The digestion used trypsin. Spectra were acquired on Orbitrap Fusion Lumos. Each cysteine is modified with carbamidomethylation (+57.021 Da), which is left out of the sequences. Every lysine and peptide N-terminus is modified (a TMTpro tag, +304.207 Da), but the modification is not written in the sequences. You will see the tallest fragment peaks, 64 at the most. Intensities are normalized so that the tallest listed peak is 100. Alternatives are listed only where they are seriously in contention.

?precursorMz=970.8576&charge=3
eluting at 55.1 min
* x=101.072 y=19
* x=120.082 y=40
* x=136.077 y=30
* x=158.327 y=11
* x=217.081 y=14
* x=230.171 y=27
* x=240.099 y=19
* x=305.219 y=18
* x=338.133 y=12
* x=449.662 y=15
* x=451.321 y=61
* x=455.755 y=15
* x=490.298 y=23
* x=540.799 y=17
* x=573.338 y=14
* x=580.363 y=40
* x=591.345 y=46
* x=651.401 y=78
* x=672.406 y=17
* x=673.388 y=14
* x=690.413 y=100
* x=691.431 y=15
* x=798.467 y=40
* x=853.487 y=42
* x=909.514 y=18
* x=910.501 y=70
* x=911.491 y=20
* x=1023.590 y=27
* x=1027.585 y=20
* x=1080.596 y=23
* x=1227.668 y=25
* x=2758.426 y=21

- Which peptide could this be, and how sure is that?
  ANTVYGLGFASEQQLTQFAEK
Probability: 0.99
Runners-up: n/a

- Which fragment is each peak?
  451.321 is y1, 580.363 is y2, 651.401 is y3, 798.467 is y4, 1027.585 is y6, 490.298 is b2, 591.345 is b3, 690.413 is b4, 853.487 is b5, 910.501 is b6, 1023.590 is b7, 1080.596 is b8, 1227.668 is b9, 909.514 is y5-NH3, 573.338 is b3-H2O, 672.406 is b4-H2O, 673.388 is b4-NH3, 217.081 is internal-SE, 101.072 is Q immonium, 120.082 is F immonium, 136.077 is Y immonium

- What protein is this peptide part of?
  Homer protein homolog 3 (Homer3, Q99JP6), residues 85 to 105.